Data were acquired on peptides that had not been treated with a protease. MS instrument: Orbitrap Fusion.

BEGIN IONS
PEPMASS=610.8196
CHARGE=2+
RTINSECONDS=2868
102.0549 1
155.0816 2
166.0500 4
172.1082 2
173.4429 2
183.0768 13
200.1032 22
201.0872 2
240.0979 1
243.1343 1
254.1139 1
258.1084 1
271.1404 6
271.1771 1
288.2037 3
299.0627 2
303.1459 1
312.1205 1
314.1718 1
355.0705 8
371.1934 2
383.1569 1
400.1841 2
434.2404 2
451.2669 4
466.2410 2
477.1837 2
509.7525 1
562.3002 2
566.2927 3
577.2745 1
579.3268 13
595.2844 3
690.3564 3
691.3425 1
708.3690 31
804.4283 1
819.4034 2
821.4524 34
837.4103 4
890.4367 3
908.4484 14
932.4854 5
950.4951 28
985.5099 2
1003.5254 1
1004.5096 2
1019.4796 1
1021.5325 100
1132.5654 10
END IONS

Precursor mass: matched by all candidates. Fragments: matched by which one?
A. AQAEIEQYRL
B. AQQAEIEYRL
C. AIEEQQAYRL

A, i.e. AQAEIEQYRL. b and y ions that find a matching peak: 10 for A, 4 for B and 3 for C.

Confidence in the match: confident
Fragment assignments: {"1021.5325": "y8", "821.4524": "y6", "708.3690": "y5", "950.4951": "y7", "200.1032": "b2", "579.3268": "y4", "183.0768": "b2-NH3", "1132.5654": "y9-NH3", "271.1404": "b3", "932.4854": "y7-H2O", "451.2669": "y3", "288.2037": "y2", "690.3564": "y5-H2O", "566.2927": "y9-H2O^2+", "201.0872": "int AE", "371.1934": "int IEQ", "562.3002": "y4-NH3", "400.1841": "b4", "1004.5096": "y8-NH3", "172.1082": "a2", "434.2404": "y3-NH3", "271.1771": "y2-NH3", "254.1139": "b3-NH3", "1003.5254": "y8-H2O", "314.1718": "int AEI", "258.1084": "int EQ", "240.0979": "int EQ-H2O", "691.3425": "y5-NH3", "577.2745": "int EQYR", "804.4283": "y6-NH3", "243.1343": "int EI", "383.1569": "b4-NH3", "102.0549": "immonium E"}